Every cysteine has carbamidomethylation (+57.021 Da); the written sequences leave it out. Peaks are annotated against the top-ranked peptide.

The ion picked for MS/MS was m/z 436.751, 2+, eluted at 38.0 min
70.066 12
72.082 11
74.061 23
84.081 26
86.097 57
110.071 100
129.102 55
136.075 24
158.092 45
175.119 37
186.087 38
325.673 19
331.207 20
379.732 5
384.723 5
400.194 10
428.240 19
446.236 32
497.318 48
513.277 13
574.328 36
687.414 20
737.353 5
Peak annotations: {"175.12": "y1 +R", "331.21": "y3 +VG", "446.24": "y4 +D", "574.33": "y5 +K", "687.41": "y6 +L", "379.73": "y7++ +A", "186.09": "b2 +NA", "158.09": "a2", "428.24": "precursor-NH3++", "72.08": "imm. V", "84.08": "imm. K-NH3", "86.10": "imm. L/I"}
Peptide: NALKDVGR 0.99
PTMs: none; Formula: C36H65N13O12; Monoisotopic mass: 871.4876 Da; Order not fixed by the main ion series: V6-G7

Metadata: Source organism: Pseudomonas putida KT2440. Sample details: strain: PaW85 (KT2440 isogenic); material: whole cells; genotype: truA deletion; medium: M9 glucose + casamino acids; time: mid-log phase. Digestion: trypsin. Instrument = LTQ Orbitrap XL.